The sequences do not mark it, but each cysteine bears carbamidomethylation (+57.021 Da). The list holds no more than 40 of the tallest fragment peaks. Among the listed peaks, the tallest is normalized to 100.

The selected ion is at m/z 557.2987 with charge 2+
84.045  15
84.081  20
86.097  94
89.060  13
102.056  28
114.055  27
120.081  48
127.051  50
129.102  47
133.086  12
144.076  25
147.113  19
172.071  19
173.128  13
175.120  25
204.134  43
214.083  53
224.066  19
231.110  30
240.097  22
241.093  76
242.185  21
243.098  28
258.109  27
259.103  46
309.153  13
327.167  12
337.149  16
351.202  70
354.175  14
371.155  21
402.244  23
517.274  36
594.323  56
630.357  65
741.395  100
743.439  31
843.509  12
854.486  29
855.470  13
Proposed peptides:
#1 [+42.0106]-AEQILDQVR	almost certain
Error: +0.2 ppm | Cleavages seen: 7 of 8 | Protein: Signal peptidase complex subunit 1 (BJF96_g4623, A0A2J8ECE6) | Position in protein: 2-10 | Neutral mass: 1112.583 Da
Assigned peaks:
ion	m/z
immonium L/I	86.097
y5	630.357
y4	517.274
y6	743.439
y7-NH3	854.486
b2	243.098
immonium E	102.056
b1	114.055
y1	175.120
y3	402.244
b3	371.155
immonium E-H2O	84.045

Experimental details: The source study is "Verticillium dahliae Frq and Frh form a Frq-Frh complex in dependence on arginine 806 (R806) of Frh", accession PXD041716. Organism of origin: Verticillium dahliae JR2. Recorded for this sample: strain: JR2; material: mycelium; medium: simulated xylem medium; time: 2 days; extract: GFP pull-down eluate. Proteins were digested with trypsin. For these measurements the instrument was Q Exactive HF. Fragments with a clear isotope pattern were recalculated as singly charged ions.